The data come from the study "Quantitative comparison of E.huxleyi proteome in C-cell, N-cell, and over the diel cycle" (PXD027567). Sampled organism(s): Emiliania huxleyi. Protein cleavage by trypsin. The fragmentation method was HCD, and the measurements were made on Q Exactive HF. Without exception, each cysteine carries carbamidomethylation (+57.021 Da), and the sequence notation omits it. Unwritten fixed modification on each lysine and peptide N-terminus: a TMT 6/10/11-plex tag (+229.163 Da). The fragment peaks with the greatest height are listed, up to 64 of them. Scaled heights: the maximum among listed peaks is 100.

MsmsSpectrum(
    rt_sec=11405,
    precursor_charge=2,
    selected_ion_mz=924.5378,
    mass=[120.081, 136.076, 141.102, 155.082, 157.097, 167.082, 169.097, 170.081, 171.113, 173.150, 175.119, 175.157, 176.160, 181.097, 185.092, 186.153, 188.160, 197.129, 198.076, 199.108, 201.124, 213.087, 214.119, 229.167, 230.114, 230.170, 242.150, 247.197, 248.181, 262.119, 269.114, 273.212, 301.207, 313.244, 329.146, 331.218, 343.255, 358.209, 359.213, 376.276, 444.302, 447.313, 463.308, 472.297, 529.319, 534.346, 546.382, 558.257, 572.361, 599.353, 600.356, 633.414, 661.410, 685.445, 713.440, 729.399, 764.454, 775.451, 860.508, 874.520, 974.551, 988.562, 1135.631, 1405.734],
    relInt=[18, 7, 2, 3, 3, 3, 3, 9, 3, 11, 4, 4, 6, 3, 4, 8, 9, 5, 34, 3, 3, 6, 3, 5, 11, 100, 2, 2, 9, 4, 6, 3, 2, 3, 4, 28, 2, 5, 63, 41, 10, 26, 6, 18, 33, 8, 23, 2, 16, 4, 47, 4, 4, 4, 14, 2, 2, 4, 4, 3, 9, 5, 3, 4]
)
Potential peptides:
- EIGAIFNVNDVAK: secure
PTMs: only the fixed ones
Precursor error: +2.8 ppm
Bonds covered: 12 of 12
Protein's organism: Emiliania huxleyi
Observed mass: 1847.061 Da
Residues the ladder does not order: none
Matched peaks:
376.276	y1+
447.313	y2+
546.382	y3+
661.410	y4+
775.451	y5+
874.520	y6+
988.562	y7+
1135.631	y8+
359.213	b1+
472.297	b2+
529.319	b3+
600.356	b4+
713.440	b5+
860.508	b6+
974.551	b7+
331.218	a1+
444.302	a2+
572.361	a4+
685.445	a5+
171.113	IG internal
214.119	NV internal
242.150	IGA internal
262.119	FN internal
329.146	VND internal
120.081	immonium F
230.170	cleaved tag